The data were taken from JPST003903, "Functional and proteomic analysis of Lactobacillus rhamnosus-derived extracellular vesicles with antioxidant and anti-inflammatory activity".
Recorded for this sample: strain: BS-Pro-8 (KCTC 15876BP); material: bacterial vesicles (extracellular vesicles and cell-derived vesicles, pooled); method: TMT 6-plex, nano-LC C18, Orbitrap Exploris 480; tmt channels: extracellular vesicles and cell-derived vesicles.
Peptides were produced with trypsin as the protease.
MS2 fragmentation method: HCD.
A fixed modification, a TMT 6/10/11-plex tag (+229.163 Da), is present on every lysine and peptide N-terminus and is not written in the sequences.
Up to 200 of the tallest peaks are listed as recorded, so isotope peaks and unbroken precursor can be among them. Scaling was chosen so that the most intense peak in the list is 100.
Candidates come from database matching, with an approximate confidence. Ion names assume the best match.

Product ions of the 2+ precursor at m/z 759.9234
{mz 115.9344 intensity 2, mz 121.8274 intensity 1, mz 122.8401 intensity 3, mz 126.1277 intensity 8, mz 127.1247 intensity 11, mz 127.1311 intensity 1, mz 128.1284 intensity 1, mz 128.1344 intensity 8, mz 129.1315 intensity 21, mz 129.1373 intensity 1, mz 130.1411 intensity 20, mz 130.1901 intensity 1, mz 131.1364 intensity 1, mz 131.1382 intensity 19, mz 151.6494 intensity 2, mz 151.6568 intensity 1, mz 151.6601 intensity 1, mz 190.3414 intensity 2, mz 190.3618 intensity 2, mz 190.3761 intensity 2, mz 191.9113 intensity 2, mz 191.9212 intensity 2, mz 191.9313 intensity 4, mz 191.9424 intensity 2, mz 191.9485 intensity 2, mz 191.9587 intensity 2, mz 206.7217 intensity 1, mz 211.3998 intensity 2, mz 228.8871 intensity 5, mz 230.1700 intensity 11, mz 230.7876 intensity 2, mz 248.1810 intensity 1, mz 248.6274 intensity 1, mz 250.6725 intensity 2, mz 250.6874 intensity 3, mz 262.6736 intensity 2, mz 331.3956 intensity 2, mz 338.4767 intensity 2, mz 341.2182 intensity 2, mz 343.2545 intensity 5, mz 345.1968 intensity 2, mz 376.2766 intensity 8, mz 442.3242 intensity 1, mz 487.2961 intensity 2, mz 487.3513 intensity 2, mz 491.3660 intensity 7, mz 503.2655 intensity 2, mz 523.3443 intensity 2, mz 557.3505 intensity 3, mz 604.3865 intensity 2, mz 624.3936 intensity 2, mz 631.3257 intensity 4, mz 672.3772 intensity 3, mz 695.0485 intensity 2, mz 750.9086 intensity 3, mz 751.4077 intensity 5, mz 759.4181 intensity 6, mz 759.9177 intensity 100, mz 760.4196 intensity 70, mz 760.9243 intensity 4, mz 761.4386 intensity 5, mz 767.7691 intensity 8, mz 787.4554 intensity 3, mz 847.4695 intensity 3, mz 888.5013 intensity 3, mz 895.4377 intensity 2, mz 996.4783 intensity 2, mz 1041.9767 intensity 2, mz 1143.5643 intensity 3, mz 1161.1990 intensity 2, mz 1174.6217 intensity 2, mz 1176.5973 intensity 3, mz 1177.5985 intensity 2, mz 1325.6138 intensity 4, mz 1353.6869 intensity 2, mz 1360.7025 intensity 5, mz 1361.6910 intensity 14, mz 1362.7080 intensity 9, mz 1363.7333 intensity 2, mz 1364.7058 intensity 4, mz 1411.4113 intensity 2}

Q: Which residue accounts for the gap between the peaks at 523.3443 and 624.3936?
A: The residue mass of threonine (T) is 101.0477, which matches the gap of 101.0493.

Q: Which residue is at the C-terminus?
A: That is lysine (K).

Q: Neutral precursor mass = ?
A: With 1.00728 as the proton mass, (m/z − 1.00728) × 2 = 1517.832 Da.

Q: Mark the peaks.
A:
376.2766,y(1) +K
523.3443,y(2) +F
624.3936,y(3) +T
787.4554,y(4) +Y
888.5013,y(5) +T
1174.6217,y(8) +SAQ
345.1968,b(1) +D
503.2655,b(3) +SA
631.3257,b(4) +Q
895.4377,b(6) +TY
996.4783,b(7) +T
1143.5643,b(8) +F
750.9086,prec-H2O(2+)
751.4077,prec-NH3(2+)
759.9177,prec(2+)
230.1700,whole tag
126.1277,tag reporter
127.1247,tag reporter
127.1311,tag reporter
128.1284,tag reporter
128.1344,tag reporter
129.1315,tag reporter
129.1373,tag reporter
130.1411,tag reporter
131.1364,tag reporter
131.1382,tag reporter
760.4196,prec(2+) M+1
760.9243,prec(2+) M+2

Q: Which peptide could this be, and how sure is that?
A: DSAQTYTFK (0.90)

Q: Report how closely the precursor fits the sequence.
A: The computed m/z is 759.9139; the error is therefore +12.6 ppm.

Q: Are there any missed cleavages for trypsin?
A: None were missed.

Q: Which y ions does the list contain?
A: y1, y2, y3, y4, y5 and y8.